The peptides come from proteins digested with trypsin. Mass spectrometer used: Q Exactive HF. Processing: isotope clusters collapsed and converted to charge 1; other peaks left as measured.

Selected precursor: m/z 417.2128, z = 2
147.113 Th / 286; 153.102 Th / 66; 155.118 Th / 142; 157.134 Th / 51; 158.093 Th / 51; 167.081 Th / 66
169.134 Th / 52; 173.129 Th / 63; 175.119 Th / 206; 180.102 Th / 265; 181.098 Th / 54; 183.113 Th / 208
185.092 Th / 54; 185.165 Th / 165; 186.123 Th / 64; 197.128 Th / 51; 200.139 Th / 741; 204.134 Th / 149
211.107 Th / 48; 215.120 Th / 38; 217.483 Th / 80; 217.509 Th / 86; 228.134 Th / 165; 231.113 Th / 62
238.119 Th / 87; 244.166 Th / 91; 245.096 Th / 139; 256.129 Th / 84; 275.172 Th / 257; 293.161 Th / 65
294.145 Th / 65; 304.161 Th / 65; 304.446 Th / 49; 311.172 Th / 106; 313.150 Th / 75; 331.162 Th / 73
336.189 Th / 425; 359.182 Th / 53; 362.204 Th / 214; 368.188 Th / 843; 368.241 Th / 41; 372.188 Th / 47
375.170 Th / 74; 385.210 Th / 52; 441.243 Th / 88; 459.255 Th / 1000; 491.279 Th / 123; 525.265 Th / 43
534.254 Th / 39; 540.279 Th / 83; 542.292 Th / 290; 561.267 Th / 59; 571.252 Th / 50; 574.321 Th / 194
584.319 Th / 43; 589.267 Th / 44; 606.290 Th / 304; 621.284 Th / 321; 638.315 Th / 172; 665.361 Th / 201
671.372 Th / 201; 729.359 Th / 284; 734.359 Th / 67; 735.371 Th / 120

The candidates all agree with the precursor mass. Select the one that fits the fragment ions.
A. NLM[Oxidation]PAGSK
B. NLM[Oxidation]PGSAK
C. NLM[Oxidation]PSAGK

C

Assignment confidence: 99%
Explained peaks:
147.113	y1 +K
204.134	y2 +G
275.172	y3 +A
362.204	y4 +S
459.255	y5 +P
606.290	y6 +M[Oxidation]
228.134	b2 +NL
375.170	b3 +M[Oxidation]
186.123	y2-H2O
441.243	y5-H2O
542.292	y6-CH4SO
589.267	y6-NH3
211.107	b2-NH3
311.172	b3-CH4SO
200.139	a2
385.210	p-CH4SO²⁺
238.119	int. PSA-H2O
256.129	int. PSA
313.150	int. PSAG